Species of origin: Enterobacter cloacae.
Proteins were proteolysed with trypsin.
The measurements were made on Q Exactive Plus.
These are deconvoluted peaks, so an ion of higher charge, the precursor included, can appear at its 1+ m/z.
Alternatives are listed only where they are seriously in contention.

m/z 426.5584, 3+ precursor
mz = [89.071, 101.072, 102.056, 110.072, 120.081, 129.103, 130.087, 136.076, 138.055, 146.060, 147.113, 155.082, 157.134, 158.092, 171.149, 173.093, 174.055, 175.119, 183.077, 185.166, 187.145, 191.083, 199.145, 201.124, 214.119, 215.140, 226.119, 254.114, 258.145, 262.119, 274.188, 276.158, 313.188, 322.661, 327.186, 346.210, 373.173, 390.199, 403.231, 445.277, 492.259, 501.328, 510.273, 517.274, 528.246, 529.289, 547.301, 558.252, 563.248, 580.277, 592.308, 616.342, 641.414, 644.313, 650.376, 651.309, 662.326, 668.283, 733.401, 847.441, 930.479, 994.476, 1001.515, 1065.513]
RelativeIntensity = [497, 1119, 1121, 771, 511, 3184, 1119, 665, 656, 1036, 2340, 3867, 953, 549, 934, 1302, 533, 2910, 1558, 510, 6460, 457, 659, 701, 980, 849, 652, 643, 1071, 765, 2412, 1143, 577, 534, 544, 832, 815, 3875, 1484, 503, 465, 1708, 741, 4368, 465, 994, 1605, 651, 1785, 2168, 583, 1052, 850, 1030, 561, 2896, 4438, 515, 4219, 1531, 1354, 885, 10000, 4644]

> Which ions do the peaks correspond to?
b(5) (662.326) | y(4) (517.274) | y(1) (175.119) | y(2) (274.188) | b(4) (547.301) | y(3) (403.231) | imm E (102.056) | y(5) (616.342) | b(5)-H2O (644.313) | b(4)-H2O (529.289) | y(1)-NH3 (158.092) | b(5)-H2O++ (322.661) | imm F (120.081)

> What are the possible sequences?
1. RFKDDVNEVR	secure

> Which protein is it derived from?
Translation initiation factor IF-2 (infB, Q9ZF25), residues 854 to 863; it is shared, with other genes numbering 1.

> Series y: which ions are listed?
y1, y2, y3, y4 and y5.